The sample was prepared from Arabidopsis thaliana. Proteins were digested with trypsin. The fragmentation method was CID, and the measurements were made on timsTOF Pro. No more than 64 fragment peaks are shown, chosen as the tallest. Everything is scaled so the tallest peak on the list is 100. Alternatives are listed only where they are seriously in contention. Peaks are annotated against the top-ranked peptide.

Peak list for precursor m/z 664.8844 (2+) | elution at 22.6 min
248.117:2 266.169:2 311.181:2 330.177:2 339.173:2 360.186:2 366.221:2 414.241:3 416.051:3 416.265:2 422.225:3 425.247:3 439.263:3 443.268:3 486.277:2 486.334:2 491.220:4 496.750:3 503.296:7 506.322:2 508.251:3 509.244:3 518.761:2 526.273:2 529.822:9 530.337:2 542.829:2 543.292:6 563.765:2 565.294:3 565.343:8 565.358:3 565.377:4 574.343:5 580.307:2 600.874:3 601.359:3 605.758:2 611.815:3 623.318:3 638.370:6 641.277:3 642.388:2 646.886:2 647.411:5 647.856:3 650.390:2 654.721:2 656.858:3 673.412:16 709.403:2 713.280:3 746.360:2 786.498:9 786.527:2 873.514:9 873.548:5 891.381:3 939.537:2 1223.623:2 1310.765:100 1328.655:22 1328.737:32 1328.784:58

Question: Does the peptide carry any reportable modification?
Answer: Yes. Modification list: carbamidomethylation on K4.

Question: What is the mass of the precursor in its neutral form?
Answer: 1327.754 Da, the result of (m/z minus 1.00728) times 2.

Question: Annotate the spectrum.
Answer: 416.265 = y4 | 503.296 = y5 +S | 574.343 = y6 +A | 673.412 = y7 +V | 786.498 = y8 +I | 873.514 = y9 +S | 529.822 = y10^2+ +K[+57.0215] | 565.343 = y11^2+ +A | 543.292 = b5 | 486.277 = y5-NH3 | 526.273 = b5-NH3 | 638.370 = b6-H2O

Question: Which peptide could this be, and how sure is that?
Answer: QAAK[+57.0215]SIVASGLAR
Match confidence: 0.90
Also possible: none

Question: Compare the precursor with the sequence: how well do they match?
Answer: From the calculated m/z, 664.8859, an error of -2.2 ppm follows.

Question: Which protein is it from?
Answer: S-adenosylmethionine synthase 4 (METK4, Q9LUT2), residues 288 to 300.